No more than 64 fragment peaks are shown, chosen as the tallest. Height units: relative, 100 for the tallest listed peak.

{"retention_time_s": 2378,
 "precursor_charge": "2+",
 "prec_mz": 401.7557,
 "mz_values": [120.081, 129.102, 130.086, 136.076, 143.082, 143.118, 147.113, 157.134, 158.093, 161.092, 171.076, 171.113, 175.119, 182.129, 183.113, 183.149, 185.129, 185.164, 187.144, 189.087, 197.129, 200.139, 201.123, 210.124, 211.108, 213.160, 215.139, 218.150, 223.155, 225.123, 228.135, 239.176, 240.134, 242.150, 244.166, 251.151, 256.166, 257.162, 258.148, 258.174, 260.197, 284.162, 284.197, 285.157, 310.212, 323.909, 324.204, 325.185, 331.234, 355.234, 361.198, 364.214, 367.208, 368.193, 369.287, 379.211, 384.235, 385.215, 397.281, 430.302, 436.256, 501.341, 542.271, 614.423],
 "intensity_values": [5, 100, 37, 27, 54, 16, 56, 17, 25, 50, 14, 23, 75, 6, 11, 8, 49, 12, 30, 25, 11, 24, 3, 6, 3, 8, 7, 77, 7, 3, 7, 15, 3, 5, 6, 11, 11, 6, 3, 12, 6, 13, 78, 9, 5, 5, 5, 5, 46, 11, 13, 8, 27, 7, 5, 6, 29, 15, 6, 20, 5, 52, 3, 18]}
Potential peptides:
  STIAVIAK (0.99)
Modifications: none | Error: +1.0 ppm | Intensity explained: 50% | Bond coverage: 6 of 7 | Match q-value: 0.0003 | From protein: Pyruvate kinase (pyk, Q73JX8) | Location: 210-217 | Organism: Treponema denticola | Neutral mass: 801.497 Da | Residues the ladder does not order: S1-T2
Fragment annotation: 129.102 [y1-H2O], 130.086 [y1-NH3], 147.113 [y1], 161.092 [a2], 171.076 [b2-H2O], 189.087 [b2], 200.139 [y2-H2O], 201.123 [y2-NH3], 218.150 [y2], 284.162 [b3-H2O], 284.197 [int. IAV], 331.234 [y3], 355.234 [int. AVIA], 397.281 [int. IAVI], 430.302 [y4], 501.341 [y5], 614.423 [y6]

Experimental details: Biological source: Treponema denticola ATCC 35405. Experimental condition: strain: ATCC 35405. Digestion: trypsin. The mass spectrometer used was Q Exactive, with HCD as the fragmentation method.